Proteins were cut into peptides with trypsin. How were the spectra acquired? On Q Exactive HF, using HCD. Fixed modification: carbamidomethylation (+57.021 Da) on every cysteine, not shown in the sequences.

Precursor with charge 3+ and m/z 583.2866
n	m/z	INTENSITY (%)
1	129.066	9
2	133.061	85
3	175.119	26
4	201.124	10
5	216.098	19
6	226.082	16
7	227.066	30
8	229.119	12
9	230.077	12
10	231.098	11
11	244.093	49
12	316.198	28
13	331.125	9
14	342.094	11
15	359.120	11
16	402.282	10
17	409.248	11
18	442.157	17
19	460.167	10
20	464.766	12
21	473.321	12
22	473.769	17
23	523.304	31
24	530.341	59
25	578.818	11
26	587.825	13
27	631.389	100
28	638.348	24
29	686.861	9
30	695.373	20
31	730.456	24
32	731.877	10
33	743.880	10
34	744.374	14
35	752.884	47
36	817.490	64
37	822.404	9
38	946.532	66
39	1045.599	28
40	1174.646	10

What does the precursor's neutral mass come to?
1746.838 Da, which is the difference m/z − 1.00728 multiplied by 3.

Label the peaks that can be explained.
ion	m/z
internal GA	129.066
y1	175.119
internal VT	201.124
a2	216.098
b2-H2O	226.082
b2-NH3	227.066
internal EV	229.119
internal DN	230.077
internal TE	231.098
b2	244.093
y6++	316.198
a3	331.125
b3-NH3	342.094
b3	359.120
y3	402.282
y8++	409.248
internal DNTE	460.167
y9-H2O++	464.766
y4	473.321
y9++	473.769
y10++	523.304
y5	530.341
y11-H2O++	578.818
y11++	587.825
y6	631.389
y12++	638.348
y13-NH3++	686.861
y13++	695.373
y7	730.456
y14-H2O++	743.880
y14-NH3++	744.374
y14++	752.884
y8	817.490
y9	946.532
y10	1045.599
y11	1174.646

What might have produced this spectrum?
DQDNTEVESVTGAVKR - 0.99

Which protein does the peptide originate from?
Slr0962 protein (slr0962, P72852), residues 124 to 139.

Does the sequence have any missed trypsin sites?
n = 1; after K15.

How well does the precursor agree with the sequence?
With a calculated m/z of 583.2867, the error comes to -0.3 ppm.

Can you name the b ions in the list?
b2 and b3.